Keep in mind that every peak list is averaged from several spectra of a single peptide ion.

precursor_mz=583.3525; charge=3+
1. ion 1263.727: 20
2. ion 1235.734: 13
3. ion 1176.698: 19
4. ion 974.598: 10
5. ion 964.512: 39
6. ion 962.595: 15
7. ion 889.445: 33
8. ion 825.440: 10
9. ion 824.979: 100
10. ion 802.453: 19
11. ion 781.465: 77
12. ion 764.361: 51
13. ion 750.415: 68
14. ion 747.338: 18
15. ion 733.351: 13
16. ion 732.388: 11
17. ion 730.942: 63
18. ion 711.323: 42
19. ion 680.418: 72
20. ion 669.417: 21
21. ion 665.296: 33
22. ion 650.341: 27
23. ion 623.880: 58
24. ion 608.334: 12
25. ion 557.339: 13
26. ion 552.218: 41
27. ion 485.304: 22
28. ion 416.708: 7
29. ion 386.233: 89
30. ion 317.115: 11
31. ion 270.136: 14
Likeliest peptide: VSTTLQRPPVLAVPAAK [99%]
Molecular formula: C79H138N22O22
Theoretical neutral mass: 1747.0356 Da
Share of listed intensity explained: 54%
Fragment ions: 270.136 is b3-H2O | 386.233 is y4 | 485.304 is y5 | 623.880 is y12++ | 669.417 is y7 | 680.418 is y13++ | 730.942 is y14++ | 781.465 is y15++ | 824.979 is y16++ | 962.595 is y10 | 1235.734 is a12 | 1263.727 is b12

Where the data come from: organism=Zea mays. The peptide ions were fragmented by CID.